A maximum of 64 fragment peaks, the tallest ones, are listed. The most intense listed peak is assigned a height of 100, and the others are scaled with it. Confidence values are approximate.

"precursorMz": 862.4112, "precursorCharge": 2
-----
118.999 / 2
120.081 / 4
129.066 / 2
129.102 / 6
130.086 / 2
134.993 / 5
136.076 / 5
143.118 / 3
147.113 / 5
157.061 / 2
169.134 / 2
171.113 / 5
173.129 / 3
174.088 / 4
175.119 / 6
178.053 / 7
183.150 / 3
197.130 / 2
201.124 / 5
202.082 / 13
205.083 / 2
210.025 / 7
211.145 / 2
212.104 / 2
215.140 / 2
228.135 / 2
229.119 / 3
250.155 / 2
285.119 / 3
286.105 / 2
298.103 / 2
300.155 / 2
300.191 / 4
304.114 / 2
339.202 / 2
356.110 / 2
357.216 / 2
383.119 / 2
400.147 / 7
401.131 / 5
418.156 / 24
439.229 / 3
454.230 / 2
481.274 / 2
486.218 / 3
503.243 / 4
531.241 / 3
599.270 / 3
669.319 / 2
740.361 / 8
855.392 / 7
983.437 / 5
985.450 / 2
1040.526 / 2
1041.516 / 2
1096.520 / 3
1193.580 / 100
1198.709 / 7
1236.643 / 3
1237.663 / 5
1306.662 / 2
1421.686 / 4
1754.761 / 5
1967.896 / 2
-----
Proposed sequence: NSTDIPLQDATETYR
Chance of being right: 0.99
Formula: C72H114N20O29; Monoisotopic mass: 1722.8061 Da; Error: +1.0 ppm; Intensity explained: 66%; Backbone bonds with an ion: 11 of 14; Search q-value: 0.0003; Source protein: Mitochondrial distribution and morphology protein 10 (MDM10, P18409); Position in protein: 87-101; Neutral mass: 1722.808 Da
Peak identities: immonium Y (136.076), a2 (174.088), y1 (175.119), int IP-CO (183.150), int DI-CO (201.124), b2 (202.082), int IP (211.145), int DI (229.119), b3-H2O (285.119), b3-NH3 (286.105), int STD (304.114), int PLQ (339.202), b4-H2O (400.147), b4-NH3 (401.131), b4 (418.156), y3 (439.229), int PLQD (454.230), a5 (503.243), b5 (531.241), y5 (669.319), y6 (740.361), y7 (855.392), y8 (983.437), y9 (1096.520), y10 (1193.580), y11 (1306.662), y12 (1421.686)

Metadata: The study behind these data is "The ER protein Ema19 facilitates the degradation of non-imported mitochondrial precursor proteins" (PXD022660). Organisms in this study: Chlamydomonas reinhardtii and Saccharomyces cerevisiae. Recorded for this sample: material: cell lysate; medium: full medium with 2% glucose; extract: GFP-Trap co-immunoprecipitation, on-bead tryptic digest. Enzyme used for proteolysis: trypsin. Instrument: Q Exactive HF. Fragment m/z values are singly charged equivalents where a charge could be assigned, and as recorded otherwise.